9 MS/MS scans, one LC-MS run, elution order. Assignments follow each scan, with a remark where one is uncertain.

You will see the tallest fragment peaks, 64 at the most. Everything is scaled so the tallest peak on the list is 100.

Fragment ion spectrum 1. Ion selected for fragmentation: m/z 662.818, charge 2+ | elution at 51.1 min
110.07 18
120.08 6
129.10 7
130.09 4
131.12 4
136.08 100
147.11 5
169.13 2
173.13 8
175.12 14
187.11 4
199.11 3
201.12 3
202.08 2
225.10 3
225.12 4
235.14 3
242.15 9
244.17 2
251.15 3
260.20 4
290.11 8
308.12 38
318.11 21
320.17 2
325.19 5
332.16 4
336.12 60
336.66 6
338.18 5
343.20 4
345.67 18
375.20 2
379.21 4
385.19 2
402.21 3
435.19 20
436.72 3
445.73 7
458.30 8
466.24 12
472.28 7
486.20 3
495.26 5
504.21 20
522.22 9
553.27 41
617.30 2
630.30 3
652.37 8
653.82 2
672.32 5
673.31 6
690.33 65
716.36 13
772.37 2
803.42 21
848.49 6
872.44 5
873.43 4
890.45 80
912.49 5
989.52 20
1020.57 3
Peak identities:
175.12  y1
379.21  y3
466.24  y4
553.27  y5
690.33  y6
345.67  y6^2+
803.42  y7
402.21  y7^2+
890.45  y8
445.73  y8^2+
989.52  y9
495.26  y9^2+
336.12  b3
435.19  b4
522.22  b5
772.37  b7
672.32  y6-H2O
673.31  y6-NH3
336.66  y6-H2O^2+
872.44  y8-H2O
873.43  y8-NH3
436.72  y8-H2O^2+
318.11  b3-H2O
504.21  b5-H2O
617.30  b6-H2O
308.12  a3
653.82  p-H2O^2+
173.13  internal SI-CO
187.11  internal VS
201.12  internal SI
225.10  internal HS
251.15  internal IH
320.17  internal SIH-H2O
338.18  internal SIH
110.07  imm. H
120.08  imm. F
136.08  imm. Y
Likeliest peptide: (fo)-GSYVSIHSSGFR - 0.85; alternatively anything else - 0.15
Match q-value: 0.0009

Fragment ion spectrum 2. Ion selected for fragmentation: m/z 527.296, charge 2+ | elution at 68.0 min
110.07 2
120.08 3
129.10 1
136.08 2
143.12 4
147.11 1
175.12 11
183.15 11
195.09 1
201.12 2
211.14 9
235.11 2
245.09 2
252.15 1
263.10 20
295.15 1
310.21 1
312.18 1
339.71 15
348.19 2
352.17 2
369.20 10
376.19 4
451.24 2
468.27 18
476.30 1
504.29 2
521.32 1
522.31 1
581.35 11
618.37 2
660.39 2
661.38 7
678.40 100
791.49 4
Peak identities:
175.12  y1
312.18  y2
369.20  y3
468.27  y4
581.35  y5
678.40  y6
339.71  y6^2+
791.49  y7
263.10  b2
376.19  b3
295.15  y2-NH3
352.17  y3-NH3
451.24  y4-NH3
661.38  y6-NH3
245.09  b2-H2O
235.11  a2
348.19  a3
183.15  internal LP-CO
195.09  internal GH
211.14  internal LP
310.21  internal PLV
504.29  internal PLVGH
110.07  imm. H
136.08  imm. Y
Likeliest peptide: (fo)-YALPLVGHR - 0.90
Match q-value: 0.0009

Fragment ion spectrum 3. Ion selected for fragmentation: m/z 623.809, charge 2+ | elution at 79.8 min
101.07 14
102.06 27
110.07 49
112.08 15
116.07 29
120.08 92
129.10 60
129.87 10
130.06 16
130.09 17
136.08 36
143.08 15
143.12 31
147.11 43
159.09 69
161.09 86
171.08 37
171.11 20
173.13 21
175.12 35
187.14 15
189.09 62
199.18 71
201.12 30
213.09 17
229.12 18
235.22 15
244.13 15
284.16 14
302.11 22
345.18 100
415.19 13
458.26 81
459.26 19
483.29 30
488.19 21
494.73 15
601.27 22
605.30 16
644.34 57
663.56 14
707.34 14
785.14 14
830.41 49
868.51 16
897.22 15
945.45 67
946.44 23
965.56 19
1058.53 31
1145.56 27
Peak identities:
147.11  y1
244.13  y2
345.18  y3
458.26  y4
644.34  y5
830.41  y6
945.45  y7
1058.53  y8
1145.56  y9
189.09  b2
129.10  y1-H2O
130.09  y1-NH3
171.08  b2-H2O
284.16  b3-H2O
161.09  a2
173.13  internal SL-CO
201.12  internal SL
229.12  internal LD
302.11  internal DW
415.19  internal LDW
488.19  internal DWW
159.09  imm. W
Likeliest peptide: TSLDWWITD(-h2o)K - 0.85; alternatively anything else - 0.15
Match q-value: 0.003

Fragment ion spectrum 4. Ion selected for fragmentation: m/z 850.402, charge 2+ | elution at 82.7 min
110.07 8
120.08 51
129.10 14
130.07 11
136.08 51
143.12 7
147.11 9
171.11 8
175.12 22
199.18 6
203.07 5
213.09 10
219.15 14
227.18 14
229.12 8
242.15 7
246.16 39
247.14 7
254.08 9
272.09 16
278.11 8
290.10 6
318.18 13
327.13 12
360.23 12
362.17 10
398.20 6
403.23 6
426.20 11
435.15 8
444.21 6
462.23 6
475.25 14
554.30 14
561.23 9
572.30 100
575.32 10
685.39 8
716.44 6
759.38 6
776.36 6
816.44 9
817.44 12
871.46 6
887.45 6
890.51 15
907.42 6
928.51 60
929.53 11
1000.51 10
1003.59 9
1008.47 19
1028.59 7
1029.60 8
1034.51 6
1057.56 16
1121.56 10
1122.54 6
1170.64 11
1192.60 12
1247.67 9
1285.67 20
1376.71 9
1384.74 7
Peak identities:
175.12  y1
246.16  y2
462.23  y4
575.32  y5
1008.47  y8
1121.56  y9
1192.60  y10
907.42  b8
213.09  b2-H2O
561.23  b5-H2O
776.36  b7-NH3
136.08  imm. Y
Likeliest peptide: ETYNALTNW(diox)LTDAR - 0.90
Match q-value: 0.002

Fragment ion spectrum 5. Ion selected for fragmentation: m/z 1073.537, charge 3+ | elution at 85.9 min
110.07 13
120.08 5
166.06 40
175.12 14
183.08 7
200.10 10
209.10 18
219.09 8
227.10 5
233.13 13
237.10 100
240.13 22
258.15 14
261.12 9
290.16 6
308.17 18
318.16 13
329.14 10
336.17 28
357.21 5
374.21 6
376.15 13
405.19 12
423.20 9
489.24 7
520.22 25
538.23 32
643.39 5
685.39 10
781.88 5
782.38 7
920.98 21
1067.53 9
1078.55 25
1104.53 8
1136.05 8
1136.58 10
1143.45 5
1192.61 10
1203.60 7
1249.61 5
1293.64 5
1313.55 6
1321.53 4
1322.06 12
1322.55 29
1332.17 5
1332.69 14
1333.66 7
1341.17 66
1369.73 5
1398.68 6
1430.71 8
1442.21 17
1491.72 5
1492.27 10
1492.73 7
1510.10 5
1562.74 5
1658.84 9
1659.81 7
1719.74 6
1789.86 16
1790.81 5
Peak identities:
175.12  y1
1369.73  y11
685.39  y11^2+
920.98  y15^2+
1078.55  y18^2+
1136.05  y19^2+
1192.61  y20^2+
1341.17  y23^2+
1398.68  y24^2+
1442.21  y25^2+
166.06  b1
237.10  b2
336.17  b3
423.20  b4
538.23  b5
1491.72  b14
1332.17  y23-H2O^2+
1332.69  y23-NH3^2+
219.09  b2-H2O
318.16  b3-H2O
405.19  b4-H2O
520.22  b5-H2O
209.10  a2
308.17  a3
1067.53  p-H2O^3+
240.13  internal AVS-H2O
258.15  internal AVS
110.07  imm. H
1492.73  b14 M+1
Likeliest peptide: (fo)-HAVSDPSILDSLDLNEDEREVLINNINR - 0.40; alternatively anything else - 0.60

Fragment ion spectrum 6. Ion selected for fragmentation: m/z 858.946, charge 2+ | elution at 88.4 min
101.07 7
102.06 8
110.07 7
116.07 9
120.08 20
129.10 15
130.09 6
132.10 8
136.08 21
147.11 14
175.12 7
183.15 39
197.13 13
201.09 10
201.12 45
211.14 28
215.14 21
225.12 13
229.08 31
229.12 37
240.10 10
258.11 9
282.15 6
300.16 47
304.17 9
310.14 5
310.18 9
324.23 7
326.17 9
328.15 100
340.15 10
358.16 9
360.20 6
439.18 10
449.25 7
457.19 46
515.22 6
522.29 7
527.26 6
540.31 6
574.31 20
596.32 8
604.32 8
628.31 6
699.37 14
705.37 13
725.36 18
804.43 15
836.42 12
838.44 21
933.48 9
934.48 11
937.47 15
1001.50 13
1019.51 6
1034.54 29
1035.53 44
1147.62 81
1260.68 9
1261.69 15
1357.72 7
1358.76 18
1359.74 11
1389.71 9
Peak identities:
147.11  y1
310.18  y2
699.37  y5
836.42  y6
937.47  y7
1147.62  y9
574.31  y9^2+
1260.68  y10
229.08  b2
328.15  b3
457.19  b4
129.10  y1-H2O
130.09  y1-NH3
310.14  b3-H2O
439.18  b4-H2O
1389.71  b12-H2O
201.09  a2
300.16  a3
183.15  internal LP-CO
197.13  internal LT-H2O
201.12  internal VE-CO
211.14  internal LP
215.14  internal LT
229.12  internal VE
324.23  internal LPL
449.25  internal PLTH
515.22  internal THFE
527.26  internal HFEL
596.32  internal PLTHF
725.36  internal PLTHFE
102.06  imm. E
110.07  imm. H
120.08  imm. F
136.08  imm. Y
Likeliest peptide: (fo)-EAVELPLTHFELYK - 0.80; alternatively anything else - 0.20

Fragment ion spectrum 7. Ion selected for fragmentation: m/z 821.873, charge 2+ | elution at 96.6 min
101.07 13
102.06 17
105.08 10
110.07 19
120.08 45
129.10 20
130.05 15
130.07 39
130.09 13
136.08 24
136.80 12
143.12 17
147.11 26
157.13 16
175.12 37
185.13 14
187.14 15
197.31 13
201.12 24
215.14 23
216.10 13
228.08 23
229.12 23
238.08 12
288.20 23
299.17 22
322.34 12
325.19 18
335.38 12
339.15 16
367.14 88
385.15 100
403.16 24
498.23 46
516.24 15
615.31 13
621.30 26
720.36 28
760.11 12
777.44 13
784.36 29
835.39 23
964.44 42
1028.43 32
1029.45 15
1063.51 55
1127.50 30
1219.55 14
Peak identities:
175.12  y1
288.20  y2
621.30  y5
784.36  y6
1028.43  y8
1127.50  y9
403.16  b3
516.24  b4
615.31  b5
720.36  y6-CH4SO
835.39  y7-CH4SO
964.44  y8-CH4SO
1063.51  y9-CH4SO
385.15  b3-H2O
498.23  b4-H2O
102.06  imm. E
136.08  imm. Y
Likeliest peptide: (fo)-WSTLVEDYGM(ox)ELR - 0.90
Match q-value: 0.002

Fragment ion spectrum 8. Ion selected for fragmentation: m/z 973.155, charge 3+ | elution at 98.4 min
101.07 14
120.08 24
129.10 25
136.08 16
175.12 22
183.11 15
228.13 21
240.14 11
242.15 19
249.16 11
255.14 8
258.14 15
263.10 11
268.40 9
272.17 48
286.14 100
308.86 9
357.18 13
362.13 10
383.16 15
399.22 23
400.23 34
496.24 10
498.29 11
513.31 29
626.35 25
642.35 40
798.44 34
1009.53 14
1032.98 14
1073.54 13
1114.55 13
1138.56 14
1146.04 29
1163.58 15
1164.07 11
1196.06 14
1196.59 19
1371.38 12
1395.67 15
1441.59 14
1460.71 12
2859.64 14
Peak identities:
175.12  y1
272.17  y2
400.23  y3
513.31  y4
642.35  y5
798.44  y7
1073.54  y9
1146.04  y19^2+
286.14  b3
399.22  b4
626.35  b6
255.14  y2-NH3
258.14  a3
228.13  internal QV
242.15  internal LQ
357.18  internal VQE
101.07  imm. Q
120.08  imm. F
Likeliest peptide: GDLLQVVQEAFEKEQEM(ox)QGVELQPR via the M+1 peak - 0.85; alternatively anything else - 0.15
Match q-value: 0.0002

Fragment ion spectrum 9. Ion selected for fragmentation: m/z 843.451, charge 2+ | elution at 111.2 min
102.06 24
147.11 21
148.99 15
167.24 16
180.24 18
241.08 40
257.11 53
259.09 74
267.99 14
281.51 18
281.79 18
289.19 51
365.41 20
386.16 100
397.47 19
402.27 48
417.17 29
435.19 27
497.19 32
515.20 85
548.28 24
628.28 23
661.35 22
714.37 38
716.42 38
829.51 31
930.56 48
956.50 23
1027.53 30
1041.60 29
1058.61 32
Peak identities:
147.11  y1
289.19  y3
402.27  y4
716.42  y7
829.51  y8
930.56  y9
1058.61  y10
257.11  b2
386.16  b3
515.20  b4
628.28  b5
1041.60  y10-NH3
497.19  b4-H2O
241.08  internal EE-H2O
259.09  internal EE
102.06  imm. E
Likeliest peptide: (fo)-VEEEIQTLSQVLAAK - 0.85; alternatively anything else - 0.15
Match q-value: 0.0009

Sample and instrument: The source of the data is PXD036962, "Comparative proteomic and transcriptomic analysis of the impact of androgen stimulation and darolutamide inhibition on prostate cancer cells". Source species: Homo sapiens. VCaP cells lysed in 5% SDS, trypsin digestion (S-trap), high-pH reverse phase fractionation into 6 fractions, 2 h nanoLC-MS/MS on Q Exactive Plus, label-free quantification with MaxQuant. Recorded for this sample: strain: VCaP; material: prostate cancer cell line. Digestion: trypsin. Note that the data were acquired on Q Exactive Plus with HCD fragmentation.